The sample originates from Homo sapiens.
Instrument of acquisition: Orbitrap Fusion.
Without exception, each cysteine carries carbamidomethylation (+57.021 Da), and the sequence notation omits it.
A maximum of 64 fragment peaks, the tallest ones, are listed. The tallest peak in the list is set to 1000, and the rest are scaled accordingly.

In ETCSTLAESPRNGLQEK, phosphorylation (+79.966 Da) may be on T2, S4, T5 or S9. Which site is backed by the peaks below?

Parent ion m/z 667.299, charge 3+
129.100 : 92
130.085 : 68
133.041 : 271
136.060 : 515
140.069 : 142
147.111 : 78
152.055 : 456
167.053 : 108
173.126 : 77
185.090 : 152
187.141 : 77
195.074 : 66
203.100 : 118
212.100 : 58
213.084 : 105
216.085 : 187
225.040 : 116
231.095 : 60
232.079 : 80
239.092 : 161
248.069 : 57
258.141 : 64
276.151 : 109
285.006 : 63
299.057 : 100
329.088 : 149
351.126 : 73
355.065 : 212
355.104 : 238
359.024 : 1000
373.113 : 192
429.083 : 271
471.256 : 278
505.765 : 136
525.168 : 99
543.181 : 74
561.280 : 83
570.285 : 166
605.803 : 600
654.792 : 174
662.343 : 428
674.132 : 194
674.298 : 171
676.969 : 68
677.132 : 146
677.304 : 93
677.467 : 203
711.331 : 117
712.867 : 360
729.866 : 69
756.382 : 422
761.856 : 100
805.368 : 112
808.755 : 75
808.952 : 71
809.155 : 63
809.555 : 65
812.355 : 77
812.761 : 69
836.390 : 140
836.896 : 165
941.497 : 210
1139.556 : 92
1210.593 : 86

Take y11²⁺ at 654.792 and y12²⁺ at 711.331: this evidence fits S9 and not T5. y11²⁺ at 654.792, y12²⁺ at 711.331 and y13²⁺ at 761.856 can be explained by S9 but not by S4. Localization to S9 is in line with y11²⁺ at 654.792, y12²⁺ at 711.331 and y14²⁺ at 805.368; localization to T2 is not. The modification is assigned to S9: ETCSTLAES[+79.9663]PRNGLQEK.

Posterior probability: 99%
Peak identities: 147.11: y1, 276.15: y2, 941.50: y8, 471.26: y8²⁺, 654.79: y11²⁺, 711.33: y12²⁺, 761.86: y13²⁺, 805.37: y14²⁺, 231.10: b2, 129.10: y1-H2O, 130.09: y1-NH3, 258.14: y2-H2O, 505.77: y9-H3PO4²⁺, 1139.56: y10-H3PO4, 570.29: y10-H3PO4²⁺, 1210.59: y11-H3PO4, 605.80: y11-H3PO4²⁺, 662.34: y12-H3PO4²⁺, 712.87: y13-H3PO4²⁺, 756.38: y14-H3PO4²⁺, 836.39: y15-H3PO4²⁺, 213.08: b2-H2O, 373.11: b3-H2O, 203.10: a2, 248.07: CS internal, 133.04: imm C(cam), 836.90: y15-H3PO4²⁺ M+1